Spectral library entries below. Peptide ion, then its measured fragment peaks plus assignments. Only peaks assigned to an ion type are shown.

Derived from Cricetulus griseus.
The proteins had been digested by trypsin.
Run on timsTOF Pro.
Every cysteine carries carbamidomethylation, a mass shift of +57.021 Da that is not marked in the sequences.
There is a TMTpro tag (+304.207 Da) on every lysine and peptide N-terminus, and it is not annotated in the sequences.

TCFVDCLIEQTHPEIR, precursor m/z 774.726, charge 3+
110.074 39 immonium H
120.081 90 immonium F
175.120 45 y1+
514.299 64 y4+
566.291 41 b2+
651.355 29 y5+
713.356 72 b3+
752.393 36 y6+
812.430 28 b4+
880.462 35 y7+
927.454 22 b5+
992.477 15 y8-NH3+
1009.508 100 y8+
1087.477 52 b6+
1122.592 42 y9+
1200.566 20 b7+
ID confidence: very high

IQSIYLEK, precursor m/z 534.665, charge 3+
136.077 100 immonium Y
305.214 25 whole tag
390.302 17 a1+
418.298 44 b1+
546.353 28 b2+
580.359 22 y2+
605.397 17 a3+
615.373 26 b3-H2O+
633.388 48 b3+
693.435 22 y3+
718.469 19 a4+
728.467 8 b4-H2O+
746.469 24 b4+
ID confidence: very high

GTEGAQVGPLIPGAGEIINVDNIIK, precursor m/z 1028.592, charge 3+
155.082 68 GP internal
211.142 13 PL internal
226.117 6 PGA internal
412.182 7 PGAGE internal
451.317 10 y1+
525.269 6 PGAGEI internal
564.404 34 y2+
649.354 7 b4+
720.384 16 b5+
791.521 13 y4+
848.438 44 b6+
906.552 36 y5+
947.509 74 b7+
1004.529 100 b8+
1119.665 20 y7+
1214.671 17 b10+
1232.758 10 y8+
1327.755 71 b11+
1739.986 19 y14-NH3+
1757.009 85 y14+
ID confidence: very high